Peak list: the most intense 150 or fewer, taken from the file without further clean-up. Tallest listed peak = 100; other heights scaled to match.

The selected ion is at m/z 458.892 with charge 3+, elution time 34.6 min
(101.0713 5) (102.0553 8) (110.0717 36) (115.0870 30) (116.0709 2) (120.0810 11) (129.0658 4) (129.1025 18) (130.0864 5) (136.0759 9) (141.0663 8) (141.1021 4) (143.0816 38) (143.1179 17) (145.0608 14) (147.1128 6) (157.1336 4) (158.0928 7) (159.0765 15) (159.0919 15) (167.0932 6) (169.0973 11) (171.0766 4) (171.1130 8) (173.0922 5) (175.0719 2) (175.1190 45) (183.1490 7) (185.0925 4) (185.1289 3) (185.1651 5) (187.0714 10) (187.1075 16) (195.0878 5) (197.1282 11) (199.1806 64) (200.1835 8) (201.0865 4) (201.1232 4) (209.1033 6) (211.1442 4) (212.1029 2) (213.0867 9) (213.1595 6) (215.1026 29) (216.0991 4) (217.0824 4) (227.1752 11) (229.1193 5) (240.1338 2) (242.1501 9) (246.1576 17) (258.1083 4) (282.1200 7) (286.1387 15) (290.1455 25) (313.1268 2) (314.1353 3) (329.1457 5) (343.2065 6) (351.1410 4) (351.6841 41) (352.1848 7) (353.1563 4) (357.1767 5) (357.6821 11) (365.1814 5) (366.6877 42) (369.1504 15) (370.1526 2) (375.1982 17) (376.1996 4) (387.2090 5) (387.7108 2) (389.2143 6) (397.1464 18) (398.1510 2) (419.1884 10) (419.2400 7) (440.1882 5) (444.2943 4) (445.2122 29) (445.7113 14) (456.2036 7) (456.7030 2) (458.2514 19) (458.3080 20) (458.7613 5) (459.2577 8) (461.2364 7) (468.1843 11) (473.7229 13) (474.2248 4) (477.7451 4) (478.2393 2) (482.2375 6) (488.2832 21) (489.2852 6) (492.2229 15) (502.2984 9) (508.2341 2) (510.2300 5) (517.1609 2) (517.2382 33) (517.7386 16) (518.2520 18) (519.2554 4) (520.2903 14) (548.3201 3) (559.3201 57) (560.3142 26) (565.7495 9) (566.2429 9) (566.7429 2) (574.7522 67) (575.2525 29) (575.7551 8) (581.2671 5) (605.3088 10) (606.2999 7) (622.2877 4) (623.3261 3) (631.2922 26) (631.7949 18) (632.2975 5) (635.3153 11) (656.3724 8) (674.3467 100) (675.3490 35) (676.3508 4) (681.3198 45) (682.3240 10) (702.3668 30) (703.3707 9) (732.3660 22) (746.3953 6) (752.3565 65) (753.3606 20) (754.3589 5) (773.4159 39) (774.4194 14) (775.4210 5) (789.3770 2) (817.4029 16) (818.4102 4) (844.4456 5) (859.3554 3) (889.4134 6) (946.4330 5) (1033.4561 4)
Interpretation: LLDSGHAYVEDR
Confidence in the match: 0.99
Molecular formula: C59H91N17O21; Share of listed intensity explained: 38%; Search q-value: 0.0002; Precursor neutral mass: 1373.654 Da; Order not fixed by the main ion series: none
Assigned peaks:
Imm-E	102.0553
Imm-H	110.0717
Imm-Y	136.0759
y1-17	158.0928
y1	175.1190
a2	199.1806
a2 iso1	200.1835
b2	227.1752
internal SGH	282.1200
y2	290.1455
internal SGHA	353.1563
internal DSGH	397.1464
internal DSGH iso1	398.1510
y3	419.1884
y7^2+	445.2122
y7^2+ iso1	445.7113
y8^2+	473.7229
y8^2+ iso1	474.2248
y9-18^2+	508.2341
y9^2+	517.2382
y9^2+ iso1	517.7386
y4	518.2520
y4 iso1	519.2554
y10-18^2+	565.7495
y10-17^2+	566.2429
y10-17^2+ iso1	566.7429
y10^2+	574.7522
y10^2+ iso1	575.2525
y10^2+ iso2	575.7551
b6-18	605.3088
y11-18^2+	622.2877
y11^2+	631.2922
y11^2+ iso1	631.7949
y11^2+ iso2	632.2975
y5	681.3198
y5 iso1	682.3240
y6	752.3565
y6 iso1	753.3606
y6 iso2	754.3589
y7	889.4134
y8	946.4330
Likely co-fragmented peptide: AAVDALEAR/2 at m/z 458.25, with b2 143.0816, b3 242.1501, y2 246.1576, b4 357.1767, y3 375.1982, y4 488.2832, y5 559.3201, y6 674.3467, y7 773.4159, y8 844.4456

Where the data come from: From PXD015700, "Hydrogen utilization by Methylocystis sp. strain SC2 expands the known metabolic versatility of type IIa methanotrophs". The sample was taken from Methylocystis hydrogenophila. The sample: strain: SC2; material: cells. Proteins were proteolysed with trypsin. Instrument for these spectra: Q Exactive.